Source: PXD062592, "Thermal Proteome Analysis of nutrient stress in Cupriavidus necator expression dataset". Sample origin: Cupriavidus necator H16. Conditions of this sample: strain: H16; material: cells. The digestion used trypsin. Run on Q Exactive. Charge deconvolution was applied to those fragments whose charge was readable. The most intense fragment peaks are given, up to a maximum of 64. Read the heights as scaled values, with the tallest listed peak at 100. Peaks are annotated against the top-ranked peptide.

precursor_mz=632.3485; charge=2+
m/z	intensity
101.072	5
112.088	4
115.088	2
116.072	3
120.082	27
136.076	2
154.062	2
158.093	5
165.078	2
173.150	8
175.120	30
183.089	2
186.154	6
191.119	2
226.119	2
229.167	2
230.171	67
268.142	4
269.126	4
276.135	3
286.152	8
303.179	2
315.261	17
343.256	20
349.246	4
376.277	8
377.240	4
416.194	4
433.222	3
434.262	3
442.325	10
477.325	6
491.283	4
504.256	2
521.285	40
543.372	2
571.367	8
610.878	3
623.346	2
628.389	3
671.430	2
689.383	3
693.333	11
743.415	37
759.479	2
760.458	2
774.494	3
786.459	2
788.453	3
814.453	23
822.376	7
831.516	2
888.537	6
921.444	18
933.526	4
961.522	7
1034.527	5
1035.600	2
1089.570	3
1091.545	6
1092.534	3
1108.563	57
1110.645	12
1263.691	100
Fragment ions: 175.120 y1+ +R, 303.179 y2+ +Q, 521.285 y4+ +AF, 693.333 y6+ +GD, 822.376 y7+ +E, 921.444 y8+ +V, 343.256 b1+ +(tmt)-I, 442.325 b2+ +V, 571.367 b3+ +E, 628.389 b4+ +G, 743.415 b5+ +D, 814.453 b6+ +A, 961.522 b7+ +F, 158.093 y1-NH3+, 286.152 y2-NH3+, 433.222 y3-NH3+, 504.256 y4-NH3+, 315.261 a1+, 543.372 a3+, 786.459 a6+, 933.526 a7+, 623.346 p-H2O++, 1263.691 p+, 276.135 int FQ, 101.072 Q immonium, 112.088 R-NH3 immonium, 120.082 F immonium, 230.171 intact tag
Call: (tmt)-IVEGDAFQR
Chance of being right: 99%
Theoretical neutral mass: 1262.6822 Da
Precursor error: +0.2 ppm
Intensity explained: 72%
Bonds covered: 8 of 8
Taxon: Cupriavidus necator
Stretches of unproven order: none